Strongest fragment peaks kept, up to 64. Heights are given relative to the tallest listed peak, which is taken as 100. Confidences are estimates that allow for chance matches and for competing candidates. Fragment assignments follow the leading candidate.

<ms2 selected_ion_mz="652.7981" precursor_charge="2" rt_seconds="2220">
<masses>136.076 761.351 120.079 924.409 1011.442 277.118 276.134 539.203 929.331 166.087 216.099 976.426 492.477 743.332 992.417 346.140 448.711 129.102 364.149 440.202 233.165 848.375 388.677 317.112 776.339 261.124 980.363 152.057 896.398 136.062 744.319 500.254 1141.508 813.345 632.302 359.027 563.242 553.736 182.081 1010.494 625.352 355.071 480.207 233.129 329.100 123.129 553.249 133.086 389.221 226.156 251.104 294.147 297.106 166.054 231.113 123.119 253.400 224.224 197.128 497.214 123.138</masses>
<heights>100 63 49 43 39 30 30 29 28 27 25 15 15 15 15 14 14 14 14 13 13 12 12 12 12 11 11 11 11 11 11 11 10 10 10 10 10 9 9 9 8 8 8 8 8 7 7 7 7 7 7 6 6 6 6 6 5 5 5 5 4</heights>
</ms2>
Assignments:
y1: 166.087
y2: 294.147
y9: 1141.508
b2: 261.124
b3: 389.221
b5: 632.302
b6: 761.351
b7: 924.409
b8: 1011.442
y2-H2O: 276.134
y2-NH3: 277.118
y3-NH3: 364.149
b4-H2O: 500.254
b6-H2O: 743.332
b6-NH3: 744.319
b8-H2O^2: 497.214
a2: 233.129
int. SQ: 216.099
int. PK: 226.156
int. YS: 251.104
Imm-F: 120.079
Imm-Y: 136.076
Possible sequences:
* YPKENEYSQF	confident
Monoisotopic mass: 1303.5721 Da; Precursor error: +7.3 ppm; Bond coverage: 8 of 9; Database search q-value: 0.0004; From protein: Insulin-degrading enzyme (IDE, P14735); Protein positions: 121-130; Species: Homo sapiens; Order not shown by the fragments: E4-N5

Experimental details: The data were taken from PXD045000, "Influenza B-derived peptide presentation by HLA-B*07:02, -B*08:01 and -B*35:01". Sample organism: Homo sapiens. Experimental condition: strain: C1R.B*35:01; material: B-lymphoblastoid cells; genotype: transfected with HLA-B*35:01; treatment: uninfected; extract: HLA class I peptides immunopurified with W6/32 antibody; fraction: pool 5. Enzyme field: none; sample not digested. Acquisition instrument: Q Exactive.